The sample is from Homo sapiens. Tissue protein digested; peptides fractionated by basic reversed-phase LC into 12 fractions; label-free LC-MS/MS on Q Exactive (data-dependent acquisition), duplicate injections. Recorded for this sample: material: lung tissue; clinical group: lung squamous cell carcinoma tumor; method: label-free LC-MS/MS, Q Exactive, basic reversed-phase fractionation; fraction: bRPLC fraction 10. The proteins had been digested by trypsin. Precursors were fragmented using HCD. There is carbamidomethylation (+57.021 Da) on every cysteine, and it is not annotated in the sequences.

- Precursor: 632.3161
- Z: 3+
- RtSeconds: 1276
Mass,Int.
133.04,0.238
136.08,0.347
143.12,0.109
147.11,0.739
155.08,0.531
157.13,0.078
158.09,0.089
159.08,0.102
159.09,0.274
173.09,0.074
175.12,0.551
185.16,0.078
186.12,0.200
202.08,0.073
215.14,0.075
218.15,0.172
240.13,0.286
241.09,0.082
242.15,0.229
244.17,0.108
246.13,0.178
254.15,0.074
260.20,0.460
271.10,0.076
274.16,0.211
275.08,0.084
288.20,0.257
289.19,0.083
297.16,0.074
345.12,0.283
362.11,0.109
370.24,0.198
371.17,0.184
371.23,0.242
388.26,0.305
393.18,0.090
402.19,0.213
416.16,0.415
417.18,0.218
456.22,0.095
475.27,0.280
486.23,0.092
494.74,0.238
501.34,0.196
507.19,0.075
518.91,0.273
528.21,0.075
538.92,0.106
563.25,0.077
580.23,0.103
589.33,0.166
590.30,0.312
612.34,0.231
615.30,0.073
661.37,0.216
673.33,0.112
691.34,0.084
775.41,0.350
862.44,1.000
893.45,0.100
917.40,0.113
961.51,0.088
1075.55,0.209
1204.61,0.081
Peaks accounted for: 147.11: y1; 260.20: y2; 388.26: y3; 501.34: y4; 661.37: y5; 775.41: y6; 862.44: y7; 961.51: y8; 1075.55: y9; 1204.61: y10; 563.25: b4; 691.34: b5; 370.24: y3-H2O; 371.23: y3-NH3; 417.18: b3-NH3; 673.33: b5-H2O; 402.19: b6-NH3²⁺; 917.40: b7-NH3; 362.11: int. SNC; 133.04: imm. C(cam)
Top hit: [+43.0058]-KFDEKENVSNCIQLK (99%)
Theoretical neutral mass: 1893.9255 Da
Mass error: +0.5 ppm
Intensity explained: 41%
Backbone bonds with an ion: 11 of 14
Protein: Malignant T-cell-amplified sequence 1 (MCTS1, Q9ULC4)
Position in protein: 4-18
Measured neutral mass: 1893.926 Da